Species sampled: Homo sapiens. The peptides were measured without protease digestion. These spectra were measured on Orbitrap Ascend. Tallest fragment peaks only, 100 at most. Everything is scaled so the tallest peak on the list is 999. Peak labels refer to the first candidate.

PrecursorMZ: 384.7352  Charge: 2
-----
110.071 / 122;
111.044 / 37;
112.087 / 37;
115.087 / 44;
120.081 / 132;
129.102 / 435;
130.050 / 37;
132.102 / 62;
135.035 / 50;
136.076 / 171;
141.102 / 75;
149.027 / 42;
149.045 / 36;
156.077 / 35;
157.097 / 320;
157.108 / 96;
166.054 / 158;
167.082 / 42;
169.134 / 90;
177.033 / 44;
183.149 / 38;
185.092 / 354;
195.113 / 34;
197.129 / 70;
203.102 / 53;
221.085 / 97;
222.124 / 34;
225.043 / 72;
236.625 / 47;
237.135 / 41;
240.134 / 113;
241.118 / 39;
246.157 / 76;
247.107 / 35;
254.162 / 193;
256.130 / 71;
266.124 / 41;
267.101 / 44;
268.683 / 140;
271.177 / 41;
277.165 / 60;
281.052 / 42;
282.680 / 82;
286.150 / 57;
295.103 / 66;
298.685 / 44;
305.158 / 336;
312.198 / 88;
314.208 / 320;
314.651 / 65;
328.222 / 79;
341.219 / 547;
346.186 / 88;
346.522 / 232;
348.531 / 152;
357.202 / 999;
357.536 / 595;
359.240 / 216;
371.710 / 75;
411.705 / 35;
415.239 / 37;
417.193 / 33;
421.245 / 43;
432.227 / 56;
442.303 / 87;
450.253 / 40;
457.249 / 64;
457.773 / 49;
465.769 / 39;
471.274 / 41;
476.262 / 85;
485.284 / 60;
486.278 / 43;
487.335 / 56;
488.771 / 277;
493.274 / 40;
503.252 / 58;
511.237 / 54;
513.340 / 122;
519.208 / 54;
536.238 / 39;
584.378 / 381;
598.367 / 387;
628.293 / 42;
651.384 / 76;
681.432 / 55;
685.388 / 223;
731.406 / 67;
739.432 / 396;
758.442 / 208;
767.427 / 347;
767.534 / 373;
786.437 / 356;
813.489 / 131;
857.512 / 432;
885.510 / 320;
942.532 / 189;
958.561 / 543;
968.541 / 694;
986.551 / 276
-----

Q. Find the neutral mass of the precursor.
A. In daltons, 767.456, from (m/z − 1.00728) × 2.

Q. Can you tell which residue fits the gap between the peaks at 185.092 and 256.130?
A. The peaks are 71.038 apart, matching alanine (A) with residue mass 71.037.

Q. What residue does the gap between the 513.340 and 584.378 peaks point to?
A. The residue mass of alanine (A) is 71.037, which matches the gap of 71.038.

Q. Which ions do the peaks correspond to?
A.
y7^2+	341.219
y6	584.378
b2	185.092
y3	314.208
a2	157.097
y5	513.340
y4	442.303
b7	651.384
b3	256.130
y7	681.432
b2-H2O	167.082

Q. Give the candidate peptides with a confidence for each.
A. SPAAKPVV
Estimated probability: 0.99
Could also be: -
Further peaks fit a co-eluting peptide: RPFQRTVTM[Oxidation], 3+, precursor 384.54. Ions: y1 166.054, b2 254.162, y2 267.101, b5 685.388, b6 786.437, b7 885.510, b8 986.551